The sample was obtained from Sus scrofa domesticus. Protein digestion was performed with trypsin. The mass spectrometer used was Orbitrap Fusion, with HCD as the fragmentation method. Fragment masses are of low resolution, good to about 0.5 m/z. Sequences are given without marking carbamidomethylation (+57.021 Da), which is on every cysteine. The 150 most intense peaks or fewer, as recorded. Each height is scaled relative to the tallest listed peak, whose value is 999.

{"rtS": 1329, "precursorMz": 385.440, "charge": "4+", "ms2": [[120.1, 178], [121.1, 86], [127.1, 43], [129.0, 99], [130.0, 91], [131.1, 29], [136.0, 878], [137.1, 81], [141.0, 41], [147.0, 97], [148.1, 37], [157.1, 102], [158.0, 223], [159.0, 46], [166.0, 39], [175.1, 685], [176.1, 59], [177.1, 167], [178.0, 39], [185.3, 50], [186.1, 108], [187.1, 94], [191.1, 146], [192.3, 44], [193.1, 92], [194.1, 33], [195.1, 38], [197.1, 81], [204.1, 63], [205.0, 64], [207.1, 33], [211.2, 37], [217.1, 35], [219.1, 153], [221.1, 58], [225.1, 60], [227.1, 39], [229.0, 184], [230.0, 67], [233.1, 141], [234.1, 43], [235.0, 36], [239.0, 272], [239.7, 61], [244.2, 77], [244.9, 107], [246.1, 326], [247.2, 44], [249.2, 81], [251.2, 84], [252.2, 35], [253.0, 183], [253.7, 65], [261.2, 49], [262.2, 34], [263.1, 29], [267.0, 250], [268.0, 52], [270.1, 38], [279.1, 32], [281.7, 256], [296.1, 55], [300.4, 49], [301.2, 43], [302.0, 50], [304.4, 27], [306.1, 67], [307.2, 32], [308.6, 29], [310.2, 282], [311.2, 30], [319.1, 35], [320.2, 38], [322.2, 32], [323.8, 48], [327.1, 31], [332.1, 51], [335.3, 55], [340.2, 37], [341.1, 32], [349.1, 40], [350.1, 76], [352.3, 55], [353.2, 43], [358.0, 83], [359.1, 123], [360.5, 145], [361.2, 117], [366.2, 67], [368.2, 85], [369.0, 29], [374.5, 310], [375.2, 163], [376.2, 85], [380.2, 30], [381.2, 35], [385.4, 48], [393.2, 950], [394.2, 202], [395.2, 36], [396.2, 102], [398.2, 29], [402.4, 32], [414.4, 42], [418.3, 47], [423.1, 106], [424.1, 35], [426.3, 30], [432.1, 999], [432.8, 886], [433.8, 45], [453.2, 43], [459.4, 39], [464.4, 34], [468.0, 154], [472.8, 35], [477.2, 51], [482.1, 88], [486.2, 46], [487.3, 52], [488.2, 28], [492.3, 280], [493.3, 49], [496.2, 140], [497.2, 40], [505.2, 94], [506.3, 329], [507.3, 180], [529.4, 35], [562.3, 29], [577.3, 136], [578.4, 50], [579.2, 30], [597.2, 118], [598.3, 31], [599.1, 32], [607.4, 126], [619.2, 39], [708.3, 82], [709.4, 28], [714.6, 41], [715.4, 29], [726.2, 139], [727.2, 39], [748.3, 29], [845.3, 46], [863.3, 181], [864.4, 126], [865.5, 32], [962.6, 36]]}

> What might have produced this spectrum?
HETHGGEDVAIFAR (99%)

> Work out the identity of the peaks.
imm F 120.1
y(1)-H2O 157.1
y(1)-NH3 158.0
y(1) 175.1
y(3)++ 197.1
y(2) 246.1
b(4)++ 253.0
b(2) 267.0
b(5)++ 281.7
b(6)++ 310.2
b(3) 368.2
b(3) M+1 369.0
b(7)++ 374.5
y(3) 393.2
y(3) M+1 394.2
y(7)++ 396.2
b(8)-H2O++ 423.1
b(8)++ 432.1
b(4) 505.2
y(4) 506.3
b(5) 562.3
y(5) 577.3
y(5) M+1 578.4
b(6) 619.2
b(7) 748.3
b(8) 863.3
b(8) M+1 864.4

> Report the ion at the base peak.
It is b(8)++ at m/z 432.1: the first 8 residues (HETHGGED), charge 2+.